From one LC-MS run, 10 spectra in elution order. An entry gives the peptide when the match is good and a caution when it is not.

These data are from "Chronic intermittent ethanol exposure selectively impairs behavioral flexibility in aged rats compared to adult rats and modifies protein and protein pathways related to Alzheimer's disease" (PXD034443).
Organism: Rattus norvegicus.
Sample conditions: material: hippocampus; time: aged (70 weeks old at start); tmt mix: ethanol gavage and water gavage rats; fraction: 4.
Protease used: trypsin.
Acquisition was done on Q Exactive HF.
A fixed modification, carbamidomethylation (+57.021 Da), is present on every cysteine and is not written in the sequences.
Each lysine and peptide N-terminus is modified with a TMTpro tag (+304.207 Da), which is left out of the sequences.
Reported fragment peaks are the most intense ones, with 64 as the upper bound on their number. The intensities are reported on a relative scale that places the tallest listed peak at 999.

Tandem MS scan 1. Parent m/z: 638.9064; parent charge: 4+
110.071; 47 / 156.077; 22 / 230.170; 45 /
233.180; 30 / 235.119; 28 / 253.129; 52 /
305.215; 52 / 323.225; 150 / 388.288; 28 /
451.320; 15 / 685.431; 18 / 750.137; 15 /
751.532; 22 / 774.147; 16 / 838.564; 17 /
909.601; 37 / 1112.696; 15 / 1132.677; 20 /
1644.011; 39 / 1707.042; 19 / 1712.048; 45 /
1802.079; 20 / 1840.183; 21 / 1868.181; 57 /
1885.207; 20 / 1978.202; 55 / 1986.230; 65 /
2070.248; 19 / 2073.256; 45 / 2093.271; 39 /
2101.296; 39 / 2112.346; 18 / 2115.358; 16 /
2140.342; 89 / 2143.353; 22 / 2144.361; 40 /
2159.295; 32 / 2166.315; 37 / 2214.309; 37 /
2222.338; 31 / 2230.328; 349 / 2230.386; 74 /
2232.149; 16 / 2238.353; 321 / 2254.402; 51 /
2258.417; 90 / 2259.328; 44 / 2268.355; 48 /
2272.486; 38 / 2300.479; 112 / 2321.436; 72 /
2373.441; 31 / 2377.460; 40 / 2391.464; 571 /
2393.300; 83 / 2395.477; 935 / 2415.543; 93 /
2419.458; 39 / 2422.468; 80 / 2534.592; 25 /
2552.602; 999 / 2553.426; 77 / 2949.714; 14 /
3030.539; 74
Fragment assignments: none made
First choice: unknown

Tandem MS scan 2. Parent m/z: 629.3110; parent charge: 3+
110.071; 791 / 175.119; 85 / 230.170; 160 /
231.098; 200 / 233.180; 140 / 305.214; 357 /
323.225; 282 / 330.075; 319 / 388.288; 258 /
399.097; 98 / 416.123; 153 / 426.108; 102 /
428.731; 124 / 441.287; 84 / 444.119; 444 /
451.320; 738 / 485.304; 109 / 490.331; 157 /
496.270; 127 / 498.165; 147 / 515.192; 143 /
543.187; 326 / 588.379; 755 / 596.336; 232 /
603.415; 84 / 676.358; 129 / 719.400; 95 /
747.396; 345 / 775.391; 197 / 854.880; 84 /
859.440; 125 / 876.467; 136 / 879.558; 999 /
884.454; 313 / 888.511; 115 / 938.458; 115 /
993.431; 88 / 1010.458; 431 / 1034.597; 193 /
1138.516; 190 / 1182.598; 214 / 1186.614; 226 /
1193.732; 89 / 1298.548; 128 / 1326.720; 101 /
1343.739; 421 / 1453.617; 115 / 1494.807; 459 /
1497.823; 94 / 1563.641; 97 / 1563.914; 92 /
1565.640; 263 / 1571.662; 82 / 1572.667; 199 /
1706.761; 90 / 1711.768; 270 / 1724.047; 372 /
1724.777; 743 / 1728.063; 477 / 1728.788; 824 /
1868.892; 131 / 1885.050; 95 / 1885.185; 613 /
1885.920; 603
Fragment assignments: 175.12 -> y1, 305.21 -> intact tag, 775.39 -> y6, 938.46 -> y7, 1453.62 -> b11-17, 1885.92 -> p
First choice: QGDGNATYTEEQLR - 0.40

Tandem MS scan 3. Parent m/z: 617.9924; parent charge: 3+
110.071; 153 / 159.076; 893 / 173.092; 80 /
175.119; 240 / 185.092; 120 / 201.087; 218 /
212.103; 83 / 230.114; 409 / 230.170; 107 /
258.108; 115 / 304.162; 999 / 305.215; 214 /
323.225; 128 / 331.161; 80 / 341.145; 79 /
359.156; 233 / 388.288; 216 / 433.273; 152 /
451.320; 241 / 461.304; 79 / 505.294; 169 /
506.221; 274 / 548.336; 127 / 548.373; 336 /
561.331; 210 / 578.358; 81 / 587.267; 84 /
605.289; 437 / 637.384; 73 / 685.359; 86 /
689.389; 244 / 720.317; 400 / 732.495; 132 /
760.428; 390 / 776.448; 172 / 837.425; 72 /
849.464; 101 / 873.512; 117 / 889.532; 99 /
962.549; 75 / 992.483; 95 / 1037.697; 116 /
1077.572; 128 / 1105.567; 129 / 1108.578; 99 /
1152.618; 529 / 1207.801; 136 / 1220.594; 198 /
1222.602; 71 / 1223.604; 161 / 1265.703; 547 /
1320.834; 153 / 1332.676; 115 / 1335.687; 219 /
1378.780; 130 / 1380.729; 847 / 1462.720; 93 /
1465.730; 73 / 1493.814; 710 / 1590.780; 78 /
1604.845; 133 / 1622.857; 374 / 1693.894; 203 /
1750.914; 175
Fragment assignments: none made
First choice: not identified

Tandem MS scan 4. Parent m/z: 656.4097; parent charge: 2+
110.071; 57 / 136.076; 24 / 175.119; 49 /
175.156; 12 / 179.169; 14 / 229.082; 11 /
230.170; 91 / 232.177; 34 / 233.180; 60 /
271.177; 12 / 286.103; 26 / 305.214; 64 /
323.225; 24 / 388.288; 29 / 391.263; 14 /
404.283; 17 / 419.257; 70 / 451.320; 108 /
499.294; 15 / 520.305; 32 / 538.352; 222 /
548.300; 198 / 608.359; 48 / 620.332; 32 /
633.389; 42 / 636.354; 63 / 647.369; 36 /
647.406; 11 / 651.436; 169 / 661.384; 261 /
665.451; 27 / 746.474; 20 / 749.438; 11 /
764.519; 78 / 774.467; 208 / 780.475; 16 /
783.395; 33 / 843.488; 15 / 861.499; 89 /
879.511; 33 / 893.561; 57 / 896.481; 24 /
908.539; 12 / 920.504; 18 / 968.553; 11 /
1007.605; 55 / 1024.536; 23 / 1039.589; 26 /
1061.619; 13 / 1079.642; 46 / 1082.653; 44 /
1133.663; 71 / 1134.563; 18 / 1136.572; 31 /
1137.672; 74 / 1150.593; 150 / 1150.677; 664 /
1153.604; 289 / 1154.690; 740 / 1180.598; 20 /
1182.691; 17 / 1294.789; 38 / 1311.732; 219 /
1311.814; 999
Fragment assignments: 305.21 -> intact tag, 391.26 -> a2, 419.26 -> b2, 451.32 -> y1, 520.31 -> a3, 538.35 -> y2, 548.30 -> b3, 633.39 -> a4, 647.41 -> p-18^2, 651.44 -> y3, 661.38 -> b4, 746.47 -> a5, 764.52 -> y4, 774.47 -> b5, 843.49 -> b6-18, 861.50 -> b6, 893.56 -> y5, 1311.81 -> p
First choice: GGEIISK - 0.80

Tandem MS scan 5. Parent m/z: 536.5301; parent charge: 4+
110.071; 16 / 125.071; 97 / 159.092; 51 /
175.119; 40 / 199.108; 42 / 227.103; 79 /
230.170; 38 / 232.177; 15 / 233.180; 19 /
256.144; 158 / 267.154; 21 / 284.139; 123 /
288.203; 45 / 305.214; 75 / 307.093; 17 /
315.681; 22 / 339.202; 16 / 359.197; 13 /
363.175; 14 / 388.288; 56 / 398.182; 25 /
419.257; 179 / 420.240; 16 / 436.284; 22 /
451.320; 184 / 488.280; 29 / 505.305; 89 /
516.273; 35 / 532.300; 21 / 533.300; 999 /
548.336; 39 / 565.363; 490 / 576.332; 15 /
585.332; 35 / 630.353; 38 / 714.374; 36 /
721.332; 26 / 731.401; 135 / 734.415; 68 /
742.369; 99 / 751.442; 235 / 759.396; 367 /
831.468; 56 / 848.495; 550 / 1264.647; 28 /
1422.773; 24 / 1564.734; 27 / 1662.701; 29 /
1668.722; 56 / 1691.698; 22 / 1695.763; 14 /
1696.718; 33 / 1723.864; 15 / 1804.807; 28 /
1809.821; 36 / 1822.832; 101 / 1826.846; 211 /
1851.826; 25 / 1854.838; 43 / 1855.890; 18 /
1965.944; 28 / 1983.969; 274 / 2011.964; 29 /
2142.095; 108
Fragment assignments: none made
First choice: unassigned

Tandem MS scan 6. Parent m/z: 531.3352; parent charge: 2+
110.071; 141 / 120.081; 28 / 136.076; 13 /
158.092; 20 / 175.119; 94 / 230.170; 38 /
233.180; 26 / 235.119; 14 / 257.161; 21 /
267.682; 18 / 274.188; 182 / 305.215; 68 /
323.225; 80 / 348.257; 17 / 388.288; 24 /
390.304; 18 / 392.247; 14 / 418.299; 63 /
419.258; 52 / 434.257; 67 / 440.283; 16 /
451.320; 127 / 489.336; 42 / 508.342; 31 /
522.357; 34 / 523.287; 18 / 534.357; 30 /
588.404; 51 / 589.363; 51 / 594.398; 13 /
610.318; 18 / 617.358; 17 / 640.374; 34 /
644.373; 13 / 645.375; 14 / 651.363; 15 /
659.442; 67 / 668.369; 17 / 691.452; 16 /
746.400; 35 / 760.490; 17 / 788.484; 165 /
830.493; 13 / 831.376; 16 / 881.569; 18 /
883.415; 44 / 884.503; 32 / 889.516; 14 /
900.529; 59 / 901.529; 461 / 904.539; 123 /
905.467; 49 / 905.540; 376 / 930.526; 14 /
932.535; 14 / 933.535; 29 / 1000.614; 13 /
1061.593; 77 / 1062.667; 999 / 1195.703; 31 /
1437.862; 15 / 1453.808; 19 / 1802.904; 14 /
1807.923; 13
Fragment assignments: 158.09 -> y1-17, 175.12 -> y1, 257.16 -> y2-17, 274.19 -> y2, 305.22 -> intact tag, 390.30 -> a1, 418.30 -> b1, 489.34 -> b2, 588.40 -> b3, 644.37 -> y6, 659.44 -> b4, 760.49 -> a5, 788.48 -> b5
First choice: LAVAEVR - 0.85
Modified residues: only the fixed ones
Chemical formula: C41[13C]7H85N11[15N]2O13
Precursor error: -0.6 ppm
Species: Rattus norvegicus

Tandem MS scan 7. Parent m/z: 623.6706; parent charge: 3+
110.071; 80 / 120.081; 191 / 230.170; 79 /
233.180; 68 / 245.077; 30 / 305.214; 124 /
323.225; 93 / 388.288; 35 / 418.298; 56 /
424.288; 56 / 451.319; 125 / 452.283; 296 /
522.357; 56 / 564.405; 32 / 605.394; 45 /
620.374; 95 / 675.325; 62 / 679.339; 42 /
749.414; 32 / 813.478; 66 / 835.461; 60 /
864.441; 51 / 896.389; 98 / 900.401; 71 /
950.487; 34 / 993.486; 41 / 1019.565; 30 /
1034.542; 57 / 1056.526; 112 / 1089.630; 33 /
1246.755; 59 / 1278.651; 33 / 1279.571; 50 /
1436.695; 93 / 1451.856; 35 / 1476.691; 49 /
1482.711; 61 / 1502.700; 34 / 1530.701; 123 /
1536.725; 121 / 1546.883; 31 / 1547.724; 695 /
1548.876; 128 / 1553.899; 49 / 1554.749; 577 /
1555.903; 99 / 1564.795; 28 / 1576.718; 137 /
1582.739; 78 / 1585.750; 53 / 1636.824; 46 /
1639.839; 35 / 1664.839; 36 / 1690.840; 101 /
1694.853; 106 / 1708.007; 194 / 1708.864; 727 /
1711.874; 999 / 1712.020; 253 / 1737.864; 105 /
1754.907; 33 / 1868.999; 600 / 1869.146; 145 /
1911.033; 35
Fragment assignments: none made
First choice: not identified

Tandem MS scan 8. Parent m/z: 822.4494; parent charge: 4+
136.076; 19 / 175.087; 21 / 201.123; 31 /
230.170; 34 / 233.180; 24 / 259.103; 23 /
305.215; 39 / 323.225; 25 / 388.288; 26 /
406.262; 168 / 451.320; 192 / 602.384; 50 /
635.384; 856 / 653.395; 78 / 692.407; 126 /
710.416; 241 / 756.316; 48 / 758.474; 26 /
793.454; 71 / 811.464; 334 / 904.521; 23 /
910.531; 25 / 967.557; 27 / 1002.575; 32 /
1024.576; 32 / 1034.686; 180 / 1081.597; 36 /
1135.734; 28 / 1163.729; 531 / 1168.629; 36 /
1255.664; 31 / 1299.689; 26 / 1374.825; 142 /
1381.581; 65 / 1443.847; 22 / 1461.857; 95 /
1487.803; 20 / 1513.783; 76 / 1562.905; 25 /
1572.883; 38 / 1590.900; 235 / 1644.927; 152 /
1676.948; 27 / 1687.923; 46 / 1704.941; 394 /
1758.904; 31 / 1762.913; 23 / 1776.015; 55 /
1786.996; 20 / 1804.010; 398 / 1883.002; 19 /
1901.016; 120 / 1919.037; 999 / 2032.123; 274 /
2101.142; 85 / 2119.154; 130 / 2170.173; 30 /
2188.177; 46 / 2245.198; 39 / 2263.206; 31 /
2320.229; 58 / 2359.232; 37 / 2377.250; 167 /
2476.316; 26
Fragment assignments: none made
First choice: no reliable match

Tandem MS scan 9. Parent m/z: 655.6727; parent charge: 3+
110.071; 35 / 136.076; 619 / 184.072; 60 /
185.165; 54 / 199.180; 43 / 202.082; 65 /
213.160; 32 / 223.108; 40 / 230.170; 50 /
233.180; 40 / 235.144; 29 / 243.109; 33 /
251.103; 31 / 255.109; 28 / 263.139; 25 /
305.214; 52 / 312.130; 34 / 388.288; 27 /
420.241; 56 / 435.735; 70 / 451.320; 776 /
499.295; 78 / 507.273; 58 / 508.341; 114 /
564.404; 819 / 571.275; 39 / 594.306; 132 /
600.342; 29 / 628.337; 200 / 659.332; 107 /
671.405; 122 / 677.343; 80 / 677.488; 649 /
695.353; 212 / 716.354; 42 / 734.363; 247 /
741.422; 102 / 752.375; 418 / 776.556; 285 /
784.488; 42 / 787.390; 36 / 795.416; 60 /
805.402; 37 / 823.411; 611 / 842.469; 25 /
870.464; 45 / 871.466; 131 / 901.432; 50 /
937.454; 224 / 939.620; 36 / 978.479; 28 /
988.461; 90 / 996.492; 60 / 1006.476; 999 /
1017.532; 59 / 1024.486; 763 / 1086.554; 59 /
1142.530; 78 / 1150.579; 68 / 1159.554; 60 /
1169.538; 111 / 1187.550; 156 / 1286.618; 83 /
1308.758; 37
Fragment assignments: none made
First choice: none found
A peptide near this m/z would explain some peaks: DSSTGANSYVIIK/3 at m/z 655.04, with 451.32 -> y1, 507.27 -> b2, 564.40 -> y2, 594.31 -> b3, 677.49 -> y3, 695.35 -> b4, 752.38 -> b5, 776.56 -> y4, 823.41 -> b6, 937.45 -> b7, 939.62 -> y5, 1024.49 -> b8, 1187.55 -> b9, 1286.62 -> b10

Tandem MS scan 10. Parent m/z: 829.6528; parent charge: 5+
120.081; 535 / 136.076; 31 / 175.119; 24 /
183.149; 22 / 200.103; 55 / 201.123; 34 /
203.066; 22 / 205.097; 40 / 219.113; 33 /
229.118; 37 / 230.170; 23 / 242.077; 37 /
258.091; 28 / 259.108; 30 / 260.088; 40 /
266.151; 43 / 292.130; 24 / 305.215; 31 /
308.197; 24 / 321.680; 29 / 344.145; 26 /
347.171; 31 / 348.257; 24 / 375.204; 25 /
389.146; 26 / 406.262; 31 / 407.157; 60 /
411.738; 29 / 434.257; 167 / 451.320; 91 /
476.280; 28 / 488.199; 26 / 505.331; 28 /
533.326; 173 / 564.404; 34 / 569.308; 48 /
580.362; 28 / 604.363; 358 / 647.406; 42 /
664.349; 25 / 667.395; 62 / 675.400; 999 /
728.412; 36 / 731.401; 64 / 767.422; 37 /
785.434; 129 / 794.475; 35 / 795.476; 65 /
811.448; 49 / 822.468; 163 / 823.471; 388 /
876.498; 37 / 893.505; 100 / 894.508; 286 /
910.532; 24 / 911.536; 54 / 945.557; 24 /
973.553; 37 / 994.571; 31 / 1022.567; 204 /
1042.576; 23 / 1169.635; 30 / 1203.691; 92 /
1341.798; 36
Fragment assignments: none made
First choice: no reliable match